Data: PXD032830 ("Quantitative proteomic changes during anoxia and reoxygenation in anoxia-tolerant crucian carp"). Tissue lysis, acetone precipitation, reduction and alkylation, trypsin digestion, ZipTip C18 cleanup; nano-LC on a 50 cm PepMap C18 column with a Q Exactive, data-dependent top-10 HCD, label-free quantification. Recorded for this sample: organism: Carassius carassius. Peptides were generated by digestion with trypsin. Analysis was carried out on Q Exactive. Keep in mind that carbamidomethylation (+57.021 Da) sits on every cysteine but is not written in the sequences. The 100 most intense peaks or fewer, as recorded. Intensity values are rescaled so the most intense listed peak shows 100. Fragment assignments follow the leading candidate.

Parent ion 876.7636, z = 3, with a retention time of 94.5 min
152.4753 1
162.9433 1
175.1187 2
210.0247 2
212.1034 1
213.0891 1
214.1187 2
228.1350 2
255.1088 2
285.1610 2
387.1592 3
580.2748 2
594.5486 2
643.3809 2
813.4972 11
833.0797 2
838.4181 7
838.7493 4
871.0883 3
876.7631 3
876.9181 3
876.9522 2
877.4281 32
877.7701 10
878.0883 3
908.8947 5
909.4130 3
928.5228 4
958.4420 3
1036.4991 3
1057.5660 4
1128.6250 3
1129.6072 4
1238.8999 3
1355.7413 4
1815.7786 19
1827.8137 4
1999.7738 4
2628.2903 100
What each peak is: y1 (175.1187), b2-NH3 (255.1088), b3 (387.1592), y5 (643.3809), y7 (813.4972), y21+++ (838.4181), y21+++ isotope (838.7493), p-NH3+++ (871.0883), p+++ (876.7631), y8 (928.5228), y9 (1057.5660), y12 (1355.7413), b15 (1815.7786), p (2628.2903)
Rank 1: DRDQMQVERDNLAEDVALLNQR
Certainty: 90%
Lower-ranked matches: -
Modifications: none; Matched intensity: 63%; Bond coverage: 8 of 21; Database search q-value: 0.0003; Neutral mass: 2627.269 Da; Order taken from the database: R2-D3, Q4-D10, N11-A13, V16-A17, L18-Q21